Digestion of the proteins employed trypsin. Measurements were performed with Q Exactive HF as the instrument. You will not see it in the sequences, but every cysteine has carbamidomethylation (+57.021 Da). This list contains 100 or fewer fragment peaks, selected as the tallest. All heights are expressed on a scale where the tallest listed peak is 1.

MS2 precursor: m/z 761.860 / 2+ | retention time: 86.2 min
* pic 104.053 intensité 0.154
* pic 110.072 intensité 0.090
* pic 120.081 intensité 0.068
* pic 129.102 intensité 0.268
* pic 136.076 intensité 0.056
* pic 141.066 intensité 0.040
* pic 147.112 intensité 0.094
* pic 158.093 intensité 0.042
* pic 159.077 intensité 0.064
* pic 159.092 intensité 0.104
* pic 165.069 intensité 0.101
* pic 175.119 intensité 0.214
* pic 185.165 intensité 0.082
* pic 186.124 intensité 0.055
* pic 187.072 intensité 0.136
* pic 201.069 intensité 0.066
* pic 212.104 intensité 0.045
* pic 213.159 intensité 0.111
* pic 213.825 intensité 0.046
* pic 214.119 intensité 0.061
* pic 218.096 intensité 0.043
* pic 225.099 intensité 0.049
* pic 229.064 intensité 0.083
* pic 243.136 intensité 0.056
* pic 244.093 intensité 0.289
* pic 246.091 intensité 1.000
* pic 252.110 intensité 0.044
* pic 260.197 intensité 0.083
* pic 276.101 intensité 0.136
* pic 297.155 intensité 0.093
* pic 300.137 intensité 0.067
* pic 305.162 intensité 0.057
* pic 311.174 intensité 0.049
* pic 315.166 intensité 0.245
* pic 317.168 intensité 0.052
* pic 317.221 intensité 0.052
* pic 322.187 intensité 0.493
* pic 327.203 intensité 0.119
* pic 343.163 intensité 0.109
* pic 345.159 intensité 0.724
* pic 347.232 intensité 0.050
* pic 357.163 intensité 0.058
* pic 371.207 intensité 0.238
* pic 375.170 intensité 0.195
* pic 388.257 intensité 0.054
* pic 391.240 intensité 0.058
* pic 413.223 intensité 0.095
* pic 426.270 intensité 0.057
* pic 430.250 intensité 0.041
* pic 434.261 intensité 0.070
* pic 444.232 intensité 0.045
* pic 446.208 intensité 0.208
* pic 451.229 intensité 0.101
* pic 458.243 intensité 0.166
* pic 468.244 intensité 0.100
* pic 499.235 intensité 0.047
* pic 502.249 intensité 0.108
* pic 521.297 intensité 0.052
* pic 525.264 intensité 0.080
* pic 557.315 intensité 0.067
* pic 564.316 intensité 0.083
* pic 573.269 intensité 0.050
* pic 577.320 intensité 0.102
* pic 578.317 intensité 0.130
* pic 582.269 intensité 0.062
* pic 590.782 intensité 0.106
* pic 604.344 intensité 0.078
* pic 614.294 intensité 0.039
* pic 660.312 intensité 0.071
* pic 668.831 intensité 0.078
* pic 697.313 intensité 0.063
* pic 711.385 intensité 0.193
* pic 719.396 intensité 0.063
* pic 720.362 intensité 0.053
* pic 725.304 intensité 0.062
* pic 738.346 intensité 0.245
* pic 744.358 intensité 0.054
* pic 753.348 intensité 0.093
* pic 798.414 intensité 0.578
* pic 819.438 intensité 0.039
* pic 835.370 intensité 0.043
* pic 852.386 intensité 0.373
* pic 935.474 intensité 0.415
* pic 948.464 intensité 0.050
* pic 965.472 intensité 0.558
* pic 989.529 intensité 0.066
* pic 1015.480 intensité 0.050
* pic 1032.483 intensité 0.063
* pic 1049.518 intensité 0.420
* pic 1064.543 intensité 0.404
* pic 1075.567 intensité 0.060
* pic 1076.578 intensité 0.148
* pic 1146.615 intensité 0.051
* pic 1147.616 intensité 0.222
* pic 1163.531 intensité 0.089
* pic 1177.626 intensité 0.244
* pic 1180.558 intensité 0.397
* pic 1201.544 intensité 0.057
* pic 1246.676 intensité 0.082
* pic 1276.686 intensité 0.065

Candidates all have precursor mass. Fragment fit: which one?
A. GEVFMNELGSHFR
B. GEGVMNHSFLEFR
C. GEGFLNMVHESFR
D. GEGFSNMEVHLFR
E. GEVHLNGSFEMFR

Answer B: GEGVMNHSFLEFR.

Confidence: 99%
Peak assignments:
m/z 104.053: imm. M
m/z 110.072: imm. H
m/z 120.081: imm. F
m/z 158.093: y1-NH3
m/z 159.077: a2
m/z 175.119: y1
m/z 187.072: b2
m/z 244.093: b3
m/z 305.162: y2-NH3
m/z 315.166: a4
m/z 322.187: y2
m/z 343.163: b4
m/z 451.229: y3
m/z 468.244: y7++
m/z 525.264: y8++
m/z 564.316: y4
m/z 582.269: y9-NH3++
m/z 590.782: y9++
m/z 660.312: y11-NH3++
m/z 668.831: y11++
m/z 697.313: a7
m/z 711.385: y5
m/z 725.304: b7
m/z 753.348: precursor-NH3++
m/z 798.414: y6
m/z 935.474: y7
m/z 1032.483: y8-NH3
m/z 1049.518: y8
m/z 1163.531: y9-NH3
m/z 1180.558: y9
m/z 1201.544: b11
Looks chimeric with: MNVLVINCGSSSLK (2+, m/z 761.39): y1 147.112, b2 246.091, y2 260.197, b3 345.159, y3 347.232, y4 434.261, b4 458.243, y5 521.297, b5 557.315, y6 578.317, y7 738.346, y8 852.386, y9 965.472, y10 1064.543, y11 1177.626, y12 1276.686